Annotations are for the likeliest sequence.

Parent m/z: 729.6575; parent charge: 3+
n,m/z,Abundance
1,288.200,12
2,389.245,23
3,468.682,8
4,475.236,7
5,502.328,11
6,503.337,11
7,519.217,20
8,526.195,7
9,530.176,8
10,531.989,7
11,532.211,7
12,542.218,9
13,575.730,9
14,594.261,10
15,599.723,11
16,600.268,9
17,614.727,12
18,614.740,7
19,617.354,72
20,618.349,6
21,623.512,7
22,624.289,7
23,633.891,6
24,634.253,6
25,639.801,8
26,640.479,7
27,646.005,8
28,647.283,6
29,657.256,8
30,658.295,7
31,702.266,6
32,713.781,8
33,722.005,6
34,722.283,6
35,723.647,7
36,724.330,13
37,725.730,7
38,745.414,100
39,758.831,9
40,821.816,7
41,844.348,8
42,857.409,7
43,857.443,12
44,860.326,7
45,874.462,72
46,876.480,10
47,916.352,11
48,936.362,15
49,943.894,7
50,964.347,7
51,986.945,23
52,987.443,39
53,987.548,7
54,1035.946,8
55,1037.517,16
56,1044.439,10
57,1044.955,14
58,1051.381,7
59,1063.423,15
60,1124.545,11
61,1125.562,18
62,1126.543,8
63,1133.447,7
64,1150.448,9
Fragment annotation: y2 = 288.200 | y3 = 389.245 | y4 = 502.328 | y5 = 617.354 | y6 = 745.414 | y7 = 874.462 | y8 = 1037.517 | y9 = 1124.545 | y16²⁺ = 986.945 | y16³⁺ = 658.295 | y17²⁺ = 1044.439 | b8 = 916.352 | b9 = 1063.423 | b9²⁺ = 532.211 | b10 = 1150.448 | b10²⁺ = 575.730 | b11²⁺ = 657.256 | y7-NH3 = 857.443 | y17-NH3²⁺ = 1035.946 | b5-H2O = 594.261 | parent-H2O³⁺ = 723.647 | y16²⁺+i = 987.443
Putative peptide: VDPYHSC[Carbamidomethyl]GFSYEQDLTLR
Confidence: high
Next best: none close
PTMs: carbamidomethylation on C7 | Molecular formula: C96H139N25O32S | Precursor error: -10.6 ppm | Backbone bonds with an ion: 11 of 17 | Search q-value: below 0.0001 | Order not fixed by the main ion series: P3-G8, L17-R18

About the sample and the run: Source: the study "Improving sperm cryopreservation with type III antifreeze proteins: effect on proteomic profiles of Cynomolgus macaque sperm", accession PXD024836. Sample conditions: organism: Macaca fascicularis; material: sperm. Protease for the digest: trypsin. Mass spectrometer: timsTOF Pro.